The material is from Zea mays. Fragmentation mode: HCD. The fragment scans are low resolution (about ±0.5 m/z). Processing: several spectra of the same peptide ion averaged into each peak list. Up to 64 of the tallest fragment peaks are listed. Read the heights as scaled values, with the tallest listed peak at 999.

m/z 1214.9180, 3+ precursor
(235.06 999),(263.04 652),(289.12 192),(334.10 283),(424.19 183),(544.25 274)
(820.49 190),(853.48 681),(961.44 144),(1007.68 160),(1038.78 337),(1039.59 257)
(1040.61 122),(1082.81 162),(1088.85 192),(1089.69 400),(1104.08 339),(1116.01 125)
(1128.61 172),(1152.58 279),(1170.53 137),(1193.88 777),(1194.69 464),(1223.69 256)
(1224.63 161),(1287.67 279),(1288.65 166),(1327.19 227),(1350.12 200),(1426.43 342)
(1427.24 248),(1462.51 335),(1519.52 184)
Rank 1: VYASANDAAENNFVTHWLNTHASM(ox)EPIVIAANR (strong)
Modifications: oxidation on M24; Explained intensity: 53%; Backbone bonds with an ion: 11 of 32; Residues whose order the peaks leave open: V1-Y2, S4-N6, D7-A8, A9-V14, H16-L18, N19-H21, A22-E25, P26-V28, I29-A31, N32-R33
Identified fragments: y2 (289.12), y5 (544.25), y8 (853.48), y12 (1287.67), y15++ (820.49), y18++ (1038.78), y19++ (1088.85), y25++ (1426.43), y27++ (1519.52), y30+++ (1104.08), b2 (263.04), b3 (334.10), a2 (235.06), y17-NH3++ or y17-H2O++ (961.44), y12 isotope (1288.65)